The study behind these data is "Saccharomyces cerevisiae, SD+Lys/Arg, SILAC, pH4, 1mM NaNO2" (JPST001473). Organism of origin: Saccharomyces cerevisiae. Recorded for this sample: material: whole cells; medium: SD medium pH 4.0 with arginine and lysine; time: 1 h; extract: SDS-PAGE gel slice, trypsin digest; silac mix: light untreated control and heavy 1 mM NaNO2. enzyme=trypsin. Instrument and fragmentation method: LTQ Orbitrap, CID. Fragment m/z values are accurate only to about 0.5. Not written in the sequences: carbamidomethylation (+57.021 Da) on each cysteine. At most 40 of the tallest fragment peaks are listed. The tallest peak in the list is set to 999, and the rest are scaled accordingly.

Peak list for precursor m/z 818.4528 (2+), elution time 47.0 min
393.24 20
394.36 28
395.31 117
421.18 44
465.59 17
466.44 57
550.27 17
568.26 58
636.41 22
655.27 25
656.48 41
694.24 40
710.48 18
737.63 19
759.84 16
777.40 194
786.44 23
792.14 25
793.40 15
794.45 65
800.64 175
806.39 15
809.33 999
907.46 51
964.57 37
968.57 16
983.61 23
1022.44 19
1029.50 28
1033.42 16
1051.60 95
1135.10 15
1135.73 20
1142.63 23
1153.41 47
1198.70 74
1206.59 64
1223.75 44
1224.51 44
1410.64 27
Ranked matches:
* QPVIM(ox)SGLGTGLAPFK(+4) | 99%
Modified residues: oxidation on M5 and a SILAC label on K16
Error: -5.7 ppm
Intensity explained: 75%
Cleavages seen: 10 of 15
Protein: Sulfite reductase [NADPH] flavoprotein component (MET10, P39692)
Position in protein: 883-898
Protein's organism: Saccharomyces cerevisiae
What each peak is:
- 809.33: precursor-H2O^2
- 777.40: y8-NH3
- 395.31: y3
- 1051.60: y11
- 1198.70: y12
- 794.45: y8
- 568.26: b5-NH3
- 466.44: y4
- 907.46: y9
- 1223.75: b13-H2O
- 421.18: b4-NH3
- 656.48: y13^2
- 964.57: y10
- 1029.50: a11
- 1410.64: y14
- 655.27: b6-NH3
- 983.61: b10-NH3
- 1142.63: a12
- 636.41: y6